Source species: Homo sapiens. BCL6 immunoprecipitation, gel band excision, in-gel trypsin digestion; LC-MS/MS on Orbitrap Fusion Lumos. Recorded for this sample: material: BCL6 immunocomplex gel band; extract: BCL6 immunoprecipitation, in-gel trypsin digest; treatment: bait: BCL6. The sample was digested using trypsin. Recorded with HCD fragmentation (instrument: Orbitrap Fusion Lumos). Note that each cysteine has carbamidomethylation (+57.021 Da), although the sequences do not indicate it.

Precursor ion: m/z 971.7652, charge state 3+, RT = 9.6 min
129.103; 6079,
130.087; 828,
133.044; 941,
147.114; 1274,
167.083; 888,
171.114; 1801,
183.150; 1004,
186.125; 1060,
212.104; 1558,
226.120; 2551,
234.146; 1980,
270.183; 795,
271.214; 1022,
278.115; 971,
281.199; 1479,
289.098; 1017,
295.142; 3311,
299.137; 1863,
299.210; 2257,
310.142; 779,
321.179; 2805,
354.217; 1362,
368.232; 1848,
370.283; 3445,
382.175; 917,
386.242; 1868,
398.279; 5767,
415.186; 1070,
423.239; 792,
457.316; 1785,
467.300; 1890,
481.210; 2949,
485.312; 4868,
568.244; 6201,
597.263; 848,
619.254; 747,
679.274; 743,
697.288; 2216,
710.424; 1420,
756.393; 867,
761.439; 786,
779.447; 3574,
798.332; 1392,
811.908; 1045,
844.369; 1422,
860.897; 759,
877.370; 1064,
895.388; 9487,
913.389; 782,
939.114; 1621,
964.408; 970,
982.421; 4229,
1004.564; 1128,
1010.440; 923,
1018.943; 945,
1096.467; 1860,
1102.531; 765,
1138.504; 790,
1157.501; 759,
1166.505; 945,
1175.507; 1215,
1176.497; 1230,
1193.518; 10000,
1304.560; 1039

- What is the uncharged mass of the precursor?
  Computed: 2912.274 Da. Method: (m/z − 1.00728) × 3.

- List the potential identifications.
  KGLVSPQS[Phospho]PQKSDCQPNSPTESCSSK [secure]

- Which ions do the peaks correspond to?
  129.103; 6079 y1-18,
130.087; 828 y1-17,
133.044; 941 imm. C(cam),
147.114; 1274 y1,
167.083; 888 ?,
171.114; 1801 internal-GL,
183.150; 1004 ?,
186.125; 1060 b2,
212.104; 1558 internal-PN,
226.120; 2551 internal-PQ,
234.146; 1980 y2,
270.183; 795 internal-GLV,
271.214; 1022 a3,
278.115; 971 ?,
281.199; 1479 b3-18,
289.098; 1017 internal-CQ,
295.142; 3311 ?,
299.137; 1863 internal-PNS,
299.210; 2257 b3,
310.142; 779 ?,
321.179; 2805 y3,
354.217; 1362 internal-PQK,
368.232; 1848 ?,
370.283; 3445 a4,
382.175; 917 ?,
386.242; 1868 ?,
398.279; 5767 b4,
415.186; 1070 internal-SPTE,
423.239; 792 ?,
457.316; 1785 a5,
467.300; 1890 b5-18,
481.210; 2949 y4,
485.312; 4868 b5,
568.244; 6201 y5,
597.263; 848 y11^2+,
619.254; 747 ?,
679.274; 743 y6-18,
697.288; 2216 y6,
710.424; 1420 b7,
756.393; 867 ?,
761.439; 786 ?,
779.447; 3574 b8-98,
798.332; 1392 y7,
811.908; 1045 b15-98^2+,
844.369; 1422 ?,
860.897; 759 b15^2+,
877.370; 1064 y8-18,
895.388; 9487 y8,
913.389; 782 ?,
939.114; 1621 prec-98^3+,
964.408; 970 y9-18,
982.421; 4229 y9,
1004.564; 1128 b10-98,
1010.440; 923 ?,
1018.943; 945 y18^2+,
1096.467; 1860 y10,
1102.531; 765 b10,
1138.504; 790 ?,
1157.501; 759 ?,
1166.505; 945 ?,
1175.507; 1215 y11-18,
1176.497; 1230 y11-17,
1193.518; 10000 y11,
1304.560; 1039 y12-17

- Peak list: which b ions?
  b2, b3, b4, b5, b7, b10 and b15.

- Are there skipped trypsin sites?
  Count: 2. Location: after K1 and K11.

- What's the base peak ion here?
  m/z 1193.518, ion y11, the last 11 residues (PNSPTESCSSK), charge 1+.